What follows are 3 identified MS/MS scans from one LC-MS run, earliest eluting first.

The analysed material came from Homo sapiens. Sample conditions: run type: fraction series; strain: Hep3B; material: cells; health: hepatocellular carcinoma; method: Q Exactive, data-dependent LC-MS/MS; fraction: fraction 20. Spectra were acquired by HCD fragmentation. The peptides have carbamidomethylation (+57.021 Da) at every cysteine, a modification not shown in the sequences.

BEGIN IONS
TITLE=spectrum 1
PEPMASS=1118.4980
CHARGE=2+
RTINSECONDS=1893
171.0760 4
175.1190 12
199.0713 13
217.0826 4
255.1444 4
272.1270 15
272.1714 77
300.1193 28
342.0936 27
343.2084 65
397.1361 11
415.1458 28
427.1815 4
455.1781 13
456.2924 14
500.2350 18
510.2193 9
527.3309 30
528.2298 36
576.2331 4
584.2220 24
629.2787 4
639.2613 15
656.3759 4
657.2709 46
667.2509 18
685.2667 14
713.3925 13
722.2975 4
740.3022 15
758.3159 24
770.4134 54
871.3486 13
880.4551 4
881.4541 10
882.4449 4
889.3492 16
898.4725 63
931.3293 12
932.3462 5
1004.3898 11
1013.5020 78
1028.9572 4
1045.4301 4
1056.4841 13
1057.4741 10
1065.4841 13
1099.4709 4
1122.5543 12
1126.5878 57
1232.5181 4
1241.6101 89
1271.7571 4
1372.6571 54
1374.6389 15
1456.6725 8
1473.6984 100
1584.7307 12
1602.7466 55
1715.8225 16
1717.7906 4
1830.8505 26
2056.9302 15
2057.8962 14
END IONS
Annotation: y(1) 175.1190, y(2) 272.1714, y(3) 343.2084, y(4) 456.2924, y(5) 527.3309, y(6) 656.3759, y(7) 713.3925, y(8) 770.4134, y(9) 898.4725, y(10) 1013.5020, y(11) 1126.5878, y(12) 1241.6101, y(13) 1372.6571, y(14) 1473.6984, y(15) 1602.7466, y(16) 1715.8225, y(17) 1830.8505, y(2)-NH3 255.1444, y(9)-H2O 880.4551, y(9)-NH3 881.4541, y(14)-NH3 1456.6725, y(15)-H2O 1584.7307, internal DT-H2O 199.0713, internal DT 217.0826
Best candidate: (ac)-M(ox)DTDLETMDLDQGGEALAPR (highly likely)
Matched intensity: 62% | Stretches of unproven order: M1-T3

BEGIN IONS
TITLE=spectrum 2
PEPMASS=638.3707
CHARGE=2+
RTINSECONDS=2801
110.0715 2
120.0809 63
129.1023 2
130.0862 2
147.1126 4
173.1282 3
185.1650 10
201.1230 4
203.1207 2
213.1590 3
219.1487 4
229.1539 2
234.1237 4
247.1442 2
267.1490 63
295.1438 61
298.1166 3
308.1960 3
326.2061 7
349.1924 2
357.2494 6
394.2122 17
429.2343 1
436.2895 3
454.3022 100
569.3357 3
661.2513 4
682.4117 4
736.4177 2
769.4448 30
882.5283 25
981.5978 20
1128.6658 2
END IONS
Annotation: y(1) 147.1126, y(3) 357.2494, y(4) 454.3022, y(6) 682.4117, y(7) 769.4448, y(8) 882.5283, y(9) 981.5978, y(10) 1128.6658, b(2) 295.1438, b(3) 394.2122, y(1)-H2O 129.1023, y(1)-NH3 130.0862, y(4)-H2O 436.2895, a(2) 267.1490, internal IS-CO 173.1282, internal VI-CO 185.1650, internal IS 201.1230, internal VI 213.1590, internal FV-CO 219.1487, internal FV 247.1442, internal PPI 308.1960, internal ISLD 429.2343, immonium F 120.0809
Best candidate: FFVISLDPPIK (almost certain)
Matched intensity: 93% | Stretches of unproven order: L6-D7, P9-I10

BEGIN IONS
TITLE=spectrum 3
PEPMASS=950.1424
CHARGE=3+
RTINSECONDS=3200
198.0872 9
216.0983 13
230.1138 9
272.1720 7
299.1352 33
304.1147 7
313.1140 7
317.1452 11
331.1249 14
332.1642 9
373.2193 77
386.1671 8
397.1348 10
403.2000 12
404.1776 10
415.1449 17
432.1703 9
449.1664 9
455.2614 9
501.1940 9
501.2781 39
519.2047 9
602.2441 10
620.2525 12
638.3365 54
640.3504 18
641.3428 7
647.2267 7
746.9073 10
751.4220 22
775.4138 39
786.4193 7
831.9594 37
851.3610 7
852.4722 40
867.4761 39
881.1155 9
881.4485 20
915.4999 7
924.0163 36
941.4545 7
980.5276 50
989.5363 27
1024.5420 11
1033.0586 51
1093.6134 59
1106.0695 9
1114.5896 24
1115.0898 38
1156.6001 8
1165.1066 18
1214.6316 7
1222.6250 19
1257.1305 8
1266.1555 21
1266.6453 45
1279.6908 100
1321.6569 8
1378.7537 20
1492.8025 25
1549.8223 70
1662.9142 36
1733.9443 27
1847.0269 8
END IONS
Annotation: y(3) 373.2193, y(4) 501.2781, y(5) 638.3365, y(6) 751.4220, y(7) 852.4722, y(8) 980.5276, y(9) 1093.6134, y(10) 1279.6908, y(10)++ 640.3504, y(11) 1378.7537, y(12) 1492.8025, y(12)++ 746.9073, y(13) 1549.8223, y(13)++ 775.4138, y(14) 1662.9142, y(14)++ 831.9594, y(15) 1733.9443, y(15)++ 867.4761, y(16) 1847.0269, y(16)++ 924.0163, y(17)++ 989.5363, y(18)++ 1033.0586, y(19)++ 1114.5896, y(20)++ 1165.1066, y(21)++ 1222.6250, b(3) 317.1452, b(4) 404.1776, b(5) 519.2047, b(6) 620.2525, y(16)-NH3++ 915.4999, y(18)-NH3++ 1024.5420, y(19)-NH3++ 1106.0695, y(20)-NH3++ 1156.6001, y(22)-H2O++ 1257.1305, y(23)-NH3++ 1321.6569, b(3)-H2O 299.1352, b(4)-H2O 386.1671, b(5)-H2O 501.1940, b(6)-H2O 602.2441, internal QS-H2O 198.0872, internal QS 216.0983, internal TQ 230.1138, internal SDT 304.1147, internal QSD-H2O 313.1140, internal QSD 331.1249, internal SML 332.1642, internal SMLA 403.2000, internal TQSD 432.1703, y(19)++ isotope 1115.0898
Best candidate: STQSDTYSMLALGNVWLQTLHQPTR as its M+1 isotope (highly likely)
Matched intensity: 86% | Stretches of unproven order: S1-Q3, P23-R25